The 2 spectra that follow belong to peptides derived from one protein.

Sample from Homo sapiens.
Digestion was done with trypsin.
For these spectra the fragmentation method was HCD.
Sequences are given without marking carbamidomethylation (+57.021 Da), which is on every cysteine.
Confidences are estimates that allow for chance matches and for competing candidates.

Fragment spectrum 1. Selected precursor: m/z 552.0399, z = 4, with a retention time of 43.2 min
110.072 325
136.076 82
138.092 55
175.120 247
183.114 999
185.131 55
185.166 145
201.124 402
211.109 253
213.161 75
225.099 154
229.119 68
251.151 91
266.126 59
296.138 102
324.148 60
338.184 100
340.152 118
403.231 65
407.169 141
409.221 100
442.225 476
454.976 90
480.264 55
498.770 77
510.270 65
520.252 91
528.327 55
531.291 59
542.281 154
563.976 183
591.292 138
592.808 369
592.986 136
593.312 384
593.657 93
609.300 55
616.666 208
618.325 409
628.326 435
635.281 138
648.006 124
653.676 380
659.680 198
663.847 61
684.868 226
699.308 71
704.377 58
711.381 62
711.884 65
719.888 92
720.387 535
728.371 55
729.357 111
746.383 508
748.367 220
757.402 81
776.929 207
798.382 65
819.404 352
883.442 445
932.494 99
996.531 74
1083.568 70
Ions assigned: 175.120 is y1 +R | 403.231 is y3 +LD | 531.291 is y4 +Q | 618.325 is y5 +S | 746.383 is y6 +Q | 883.442 is y7 +H | 442.225 is y7++ | 996.531 is y8 +I | 498.770 is y8++ | 1083.568 is y9 +S | 542.281 is y9++ | 592.808 is y10++ +T | 628.326 is y11++ +A | 684.868 is y12++ +L | 720.387 is y13++ +A | 776.929 is y14++ +L | 563.976 is y15+++ +H | 592.986 is y16+++ +S | 616.666 is y17+++ +A | 659.680 is y18+++ +E | 229.119 is b2 +EV | 728.371 is y6-H2O | 729.357 is y6-NH3 | 711.381 is y13-H2O++ | 211.109 is b2-H2O | 340.152 is b3-H2O | 635.281 is b6-H2O | 748.367 is b7-H2O | 819.404 is b8-H2O | 932.494 is b9-H2O | 201.124 is a2 | 185.131 is internal LA | 225.099 is internal SH | 251.151 is internal HL | 266.126 is internal HQ | 296.138 is internal ASH | 338.184 is internal SHL | 409.221 is internal ASHL | 110.072 is H immonium | 593.312 is y10++ iso1 | 711.884 is y13-H2O++ iso1
Ranking: {"EVEASHLALATSIHQSQLDR": 0.99}

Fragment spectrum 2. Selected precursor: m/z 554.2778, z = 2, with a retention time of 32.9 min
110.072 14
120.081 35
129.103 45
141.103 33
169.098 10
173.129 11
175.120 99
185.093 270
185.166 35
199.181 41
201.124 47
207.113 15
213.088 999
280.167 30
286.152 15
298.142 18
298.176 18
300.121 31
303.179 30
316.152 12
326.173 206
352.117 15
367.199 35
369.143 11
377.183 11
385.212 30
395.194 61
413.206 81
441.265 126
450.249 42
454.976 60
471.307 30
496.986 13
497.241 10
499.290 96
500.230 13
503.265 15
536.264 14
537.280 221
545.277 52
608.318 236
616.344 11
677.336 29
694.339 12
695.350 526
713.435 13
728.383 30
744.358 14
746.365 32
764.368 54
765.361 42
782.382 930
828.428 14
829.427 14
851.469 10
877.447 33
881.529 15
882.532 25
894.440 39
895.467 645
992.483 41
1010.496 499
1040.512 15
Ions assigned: 175.120 is y1 +R | 303.179 is y2 +Q | 450.249 is y3 +F | 537.280 is y4 +S | 608.318 is y5 +A | 695.350 is y6 +S | 782.382 is y7 +S | 895.467 is y8 +L | 1010.496 is y9 +D | 213.088 is b2 +PD | 326.173 is b3 +L | 413.206 is b4 +S | 286.152 is y2-NH3 | 677.336 is y6-H2O | 764.368 is y7-H2O | 765.361 is y7-NH3 | 992.483 is y9-H2O | 497.241 is y9-NH3++ | 395.194 is b4-H2O | 185.093 is a2 | 298.176 is a3 | 385.212 is a4 | 545.277 is precursor-H2O++ | 173.129 is internal LS-CO | 201.124 is internal LS | 298.142 is internal DLS-H2O | 316.152 is internal DLS | 120.081 is F immonium
Ranking: {"PDLSSASFQR": 0.99}

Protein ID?
TNF receptor-associated factor 1 (TRAF1, Q13077).

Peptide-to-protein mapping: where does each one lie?
EVEASHLALATSIHQSQLDR (207-226), PDLSSASFQR (364-373).

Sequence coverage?
A total of 30 of 416 residues (7%).